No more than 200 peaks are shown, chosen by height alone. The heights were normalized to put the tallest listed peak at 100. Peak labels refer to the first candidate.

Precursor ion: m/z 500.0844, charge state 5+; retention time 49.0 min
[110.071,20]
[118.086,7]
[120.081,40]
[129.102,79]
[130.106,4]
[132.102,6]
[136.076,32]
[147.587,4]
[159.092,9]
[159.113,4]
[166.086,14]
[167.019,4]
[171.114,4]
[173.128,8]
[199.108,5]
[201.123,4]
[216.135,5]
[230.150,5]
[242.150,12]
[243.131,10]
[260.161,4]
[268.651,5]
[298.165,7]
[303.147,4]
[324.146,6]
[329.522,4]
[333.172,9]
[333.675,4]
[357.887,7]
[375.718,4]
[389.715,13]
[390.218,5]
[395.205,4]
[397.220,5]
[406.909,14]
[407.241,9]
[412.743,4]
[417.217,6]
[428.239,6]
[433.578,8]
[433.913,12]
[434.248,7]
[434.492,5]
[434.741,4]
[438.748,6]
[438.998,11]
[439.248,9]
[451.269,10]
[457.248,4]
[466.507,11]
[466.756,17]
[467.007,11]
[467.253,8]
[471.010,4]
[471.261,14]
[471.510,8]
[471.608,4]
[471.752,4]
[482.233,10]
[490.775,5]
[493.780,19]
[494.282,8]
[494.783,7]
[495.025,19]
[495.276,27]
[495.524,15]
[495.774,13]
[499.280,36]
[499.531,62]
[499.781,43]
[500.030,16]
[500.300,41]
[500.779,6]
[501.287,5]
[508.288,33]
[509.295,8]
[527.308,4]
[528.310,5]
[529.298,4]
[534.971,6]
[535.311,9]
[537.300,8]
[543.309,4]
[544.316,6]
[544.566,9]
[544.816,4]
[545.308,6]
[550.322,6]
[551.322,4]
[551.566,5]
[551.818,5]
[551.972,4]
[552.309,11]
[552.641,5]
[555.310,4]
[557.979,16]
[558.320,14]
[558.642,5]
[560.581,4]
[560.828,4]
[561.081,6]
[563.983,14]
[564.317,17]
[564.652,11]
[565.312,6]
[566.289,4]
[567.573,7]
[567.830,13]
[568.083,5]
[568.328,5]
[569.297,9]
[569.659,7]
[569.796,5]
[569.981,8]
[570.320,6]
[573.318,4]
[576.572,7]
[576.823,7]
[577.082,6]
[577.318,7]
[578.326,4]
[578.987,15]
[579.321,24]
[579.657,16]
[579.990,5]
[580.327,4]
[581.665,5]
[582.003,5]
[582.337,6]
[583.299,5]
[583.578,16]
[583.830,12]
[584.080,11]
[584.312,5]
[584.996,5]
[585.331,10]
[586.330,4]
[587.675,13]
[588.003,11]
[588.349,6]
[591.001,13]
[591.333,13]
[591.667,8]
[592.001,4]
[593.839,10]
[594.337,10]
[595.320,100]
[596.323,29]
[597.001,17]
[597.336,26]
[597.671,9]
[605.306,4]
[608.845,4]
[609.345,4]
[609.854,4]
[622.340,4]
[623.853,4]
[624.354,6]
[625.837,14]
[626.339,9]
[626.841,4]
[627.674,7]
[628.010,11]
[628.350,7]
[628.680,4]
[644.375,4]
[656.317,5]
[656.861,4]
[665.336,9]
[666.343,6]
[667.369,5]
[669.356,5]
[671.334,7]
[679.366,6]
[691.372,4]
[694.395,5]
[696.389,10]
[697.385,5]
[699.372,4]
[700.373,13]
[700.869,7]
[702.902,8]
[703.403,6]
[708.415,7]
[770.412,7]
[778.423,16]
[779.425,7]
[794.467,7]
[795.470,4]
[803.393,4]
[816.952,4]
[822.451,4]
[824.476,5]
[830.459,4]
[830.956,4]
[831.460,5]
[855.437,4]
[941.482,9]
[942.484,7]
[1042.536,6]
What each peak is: y1 at 132.102, y3 at 451.269, y4 at 508.288, y5 at 595.320, y5 2+ at 298.165, y6 at 708.415, b6 at 671.334, b7 at 770.412, b12 2+ at 702.902, b14 3+ at 534.971, b15 3+ at 563.983, b16 3+ at 597.001, y5-H2O at 577.318, y6-NH3 at 691.372, y8-H2O 2+ at 438.748, y8-NH3 2+ at 439.248, b12-NH3 2+ at 694.395, immonium H at 110.071, immonium Y at 136.076, y4 isotope at 509.295, b15 3+ isotope at 564.317, b15 3+ 2nd isotope at 564.652, y5-H2O isotope at 578.326, y5 isotope at 596.323, b16 3+ isotope at 597.336, b16 3+ 2nd isotope at 597.671, b12 2+ isotope at 703.403
ID: KNADELVKQKIHPTSVISGYRL
Confidence: fairly confident, 90%
Mods: none | Chemical formula: C111H186N32O33 | Bonds covered: 10 of 21 | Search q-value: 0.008 | Measured neutral mass: 2495.386 Da
Likely co-fragmented peptide: HRLEELYTKKLWHQL, charge 4, m/z 499.28; its peaks: y2 at 260.161, y3 at 397.220, y4 at 583.299, b5 at 665.336, y5 at 696.389, b6 at 778.423, y6 at 824.476, b7 at 941.482, b8 at 1042.536

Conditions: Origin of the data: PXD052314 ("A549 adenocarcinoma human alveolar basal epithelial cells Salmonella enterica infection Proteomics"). Species listed for the study: Escherichia coli and Homo sapiens. Conditions of this sample: strain: A549; material: cells. Enzyme: none (no digestion step). Setup: Orbitrap Exploris 480, HCD.